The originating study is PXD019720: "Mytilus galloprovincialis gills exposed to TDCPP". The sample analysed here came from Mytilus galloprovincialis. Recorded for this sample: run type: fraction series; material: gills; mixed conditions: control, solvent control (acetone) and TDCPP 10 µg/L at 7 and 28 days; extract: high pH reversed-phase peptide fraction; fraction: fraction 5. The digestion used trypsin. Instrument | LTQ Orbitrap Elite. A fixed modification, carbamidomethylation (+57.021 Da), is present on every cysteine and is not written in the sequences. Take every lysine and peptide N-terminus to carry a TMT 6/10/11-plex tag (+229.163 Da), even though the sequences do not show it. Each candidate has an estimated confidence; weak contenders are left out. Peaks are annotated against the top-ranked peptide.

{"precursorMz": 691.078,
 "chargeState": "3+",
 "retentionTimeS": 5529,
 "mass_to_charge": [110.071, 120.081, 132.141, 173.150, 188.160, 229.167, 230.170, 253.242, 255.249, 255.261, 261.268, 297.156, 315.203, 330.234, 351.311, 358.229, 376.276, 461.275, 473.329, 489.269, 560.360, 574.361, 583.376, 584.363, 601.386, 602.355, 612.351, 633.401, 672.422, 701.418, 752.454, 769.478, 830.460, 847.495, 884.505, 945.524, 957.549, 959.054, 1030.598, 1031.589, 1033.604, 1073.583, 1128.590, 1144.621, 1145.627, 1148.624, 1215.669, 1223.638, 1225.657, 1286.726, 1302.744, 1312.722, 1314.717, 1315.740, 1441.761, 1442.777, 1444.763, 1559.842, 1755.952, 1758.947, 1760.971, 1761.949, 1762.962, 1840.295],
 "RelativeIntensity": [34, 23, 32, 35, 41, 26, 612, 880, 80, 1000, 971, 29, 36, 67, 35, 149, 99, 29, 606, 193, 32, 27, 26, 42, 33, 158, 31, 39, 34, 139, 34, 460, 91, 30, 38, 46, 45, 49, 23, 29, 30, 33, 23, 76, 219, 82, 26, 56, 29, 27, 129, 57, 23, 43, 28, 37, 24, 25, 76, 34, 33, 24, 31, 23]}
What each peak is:
230.170 → tag ion
473.329 → y2
769.478 → y5
489.269 → b2
602.355 → b3
358.229 → b1
701.418 → b4
1302.744 → b7
376.276 → y1
830.460 → b5
330.234 → a1
584.363 → y3-NH3
884.505 → y6
672.422 → y4
752.454 → y5-NH3
601.386 → y3
297.156 → int PAQ
461.275 → a2
574.361 → a3
583.376 → y3-H2O
Suggested sequence: QMIVEKDPAQPK (very high)
Formula: C84[13C]12H162N19[15N]3O25S
Bond coverage: 11 of 11
Species: Mytilus galloprovincialis